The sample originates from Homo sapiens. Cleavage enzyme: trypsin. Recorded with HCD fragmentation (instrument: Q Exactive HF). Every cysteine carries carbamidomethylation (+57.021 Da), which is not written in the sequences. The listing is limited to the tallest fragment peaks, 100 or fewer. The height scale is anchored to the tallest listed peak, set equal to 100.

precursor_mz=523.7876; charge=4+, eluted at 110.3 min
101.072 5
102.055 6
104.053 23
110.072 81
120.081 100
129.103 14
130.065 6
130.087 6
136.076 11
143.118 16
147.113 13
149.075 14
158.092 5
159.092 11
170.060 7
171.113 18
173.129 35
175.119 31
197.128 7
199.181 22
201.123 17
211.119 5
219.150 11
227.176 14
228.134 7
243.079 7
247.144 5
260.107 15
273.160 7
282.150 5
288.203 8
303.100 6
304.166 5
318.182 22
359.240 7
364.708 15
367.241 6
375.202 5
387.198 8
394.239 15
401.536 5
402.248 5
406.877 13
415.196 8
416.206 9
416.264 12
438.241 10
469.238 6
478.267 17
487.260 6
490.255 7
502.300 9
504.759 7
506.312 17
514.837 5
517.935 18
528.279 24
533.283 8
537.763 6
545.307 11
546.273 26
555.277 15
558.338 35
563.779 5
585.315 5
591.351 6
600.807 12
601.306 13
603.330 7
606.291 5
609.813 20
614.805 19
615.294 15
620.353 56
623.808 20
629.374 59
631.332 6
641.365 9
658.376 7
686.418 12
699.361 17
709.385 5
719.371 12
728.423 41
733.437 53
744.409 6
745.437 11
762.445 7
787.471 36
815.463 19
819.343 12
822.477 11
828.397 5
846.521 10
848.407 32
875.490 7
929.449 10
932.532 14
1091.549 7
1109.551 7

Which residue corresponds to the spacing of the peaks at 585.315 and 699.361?
The difference is 114.046, which corresponds to asparagine (N), residue mass 114.043.

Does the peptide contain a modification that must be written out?
No, there is none to report.

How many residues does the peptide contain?
It contains 18 residues.

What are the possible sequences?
{"RPIMSNHTATHILNFALR": "confident, 99%"}

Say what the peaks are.
m/z 120.081: imm(F)
m/z 110.072: imm(H)
m/z 620.353: y5
m/z 733.437: y6
m/z 175.119: y1
m/z 546.273: b10-H2O++
m/z 104.053: imm(M)
m/z 623.808: b11++
m/z 614.805: b11-H2O++
m/z 699.361: b6
m/z 506.312: y4
m/z 555.277: b10++
m/z 615.294: b11-NH3++
m/z 846.521: y7
m/z 416.206: b11+++
m/z 288.203: y2
m/z 1109.551: b10
m/z 603.330: y5-NH3
m/z 1091.549: b10-H2O
m/z 359.240: y3
m/z 504.759: b9++
m/z 469.238: b8++
m/z 367.241: b3
m/z 585.315: b5
m/z 158.092: y1-NH3
m/z 375.202: LNF internal
Probably mixed in: LGFVAGVINR (2+, m/z 523.31): b2 171.113, b3 318.182, y3 402.248, b6 545.307, y5 558.338, y6 629.374, y9 932.532